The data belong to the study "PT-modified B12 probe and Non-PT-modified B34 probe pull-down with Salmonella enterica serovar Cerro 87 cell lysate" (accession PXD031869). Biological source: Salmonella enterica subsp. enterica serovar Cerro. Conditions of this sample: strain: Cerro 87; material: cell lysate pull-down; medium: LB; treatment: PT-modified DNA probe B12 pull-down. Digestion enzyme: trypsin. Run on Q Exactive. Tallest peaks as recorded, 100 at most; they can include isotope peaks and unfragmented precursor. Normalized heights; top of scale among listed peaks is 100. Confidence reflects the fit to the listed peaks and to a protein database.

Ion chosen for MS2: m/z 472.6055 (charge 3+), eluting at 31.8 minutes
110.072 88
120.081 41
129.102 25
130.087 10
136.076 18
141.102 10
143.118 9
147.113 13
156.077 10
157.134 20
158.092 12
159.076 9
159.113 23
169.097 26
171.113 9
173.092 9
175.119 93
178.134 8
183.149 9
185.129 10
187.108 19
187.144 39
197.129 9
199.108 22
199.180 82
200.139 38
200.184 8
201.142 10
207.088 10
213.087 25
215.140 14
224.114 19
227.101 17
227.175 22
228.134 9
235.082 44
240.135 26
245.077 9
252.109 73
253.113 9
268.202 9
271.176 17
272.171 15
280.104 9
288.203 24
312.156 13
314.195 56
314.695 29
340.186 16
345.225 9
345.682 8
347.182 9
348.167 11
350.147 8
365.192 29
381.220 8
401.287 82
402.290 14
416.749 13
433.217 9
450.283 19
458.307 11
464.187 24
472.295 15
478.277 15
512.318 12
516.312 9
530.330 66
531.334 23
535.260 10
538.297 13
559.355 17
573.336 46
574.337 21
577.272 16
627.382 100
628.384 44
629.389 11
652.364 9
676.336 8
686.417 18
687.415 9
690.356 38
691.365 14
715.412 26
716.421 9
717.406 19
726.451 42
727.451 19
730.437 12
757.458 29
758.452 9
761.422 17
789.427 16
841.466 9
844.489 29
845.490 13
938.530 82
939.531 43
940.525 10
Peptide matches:
- LLNHPDVPELIR - almost certain
Modified residues: none | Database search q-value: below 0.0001
Fragment annotation:
110.07 → immonium H
158.09 → y1-NH3
175.12 → y1
197.13 → int VP
199.11 → int PE-CO
199.18 → a2
200.14 → int LN-CO
200.18 → a2 13C
201.14 → int LN-CO 13C
213.09 → int PD
224.11 → int NH-CO
227.10 → int PE
227.18 → b2
228.13 → int LN
252.11 → int NH
253.11 → int NH 13C
271.18 → y2-NH3
288.20 → y2
312.16 → int PDV
314.20 → y5 2+
314.70 → y5 2+ 13C
340.19 → int PEL
345.68 → b6 2+
350.15 → int HPD
365.19 → int LNH
401.29 → y3
402.29 → y3 13C
450.28 → a4
464.19 → int NHPD
478.28 → b4
512.32 → y4-H2O
530.33 → y4
531.33 → y4 13C
538.30 → y9 2+
627.38 → y5
628.38 → y5 13C
629.39 → y5 13C2
690.36 → b6
691.37 → b6 13C
726.45 → y6
727.45 → y6 13C
789.43 → b7
938.53 → y8
939.53 → y8 13C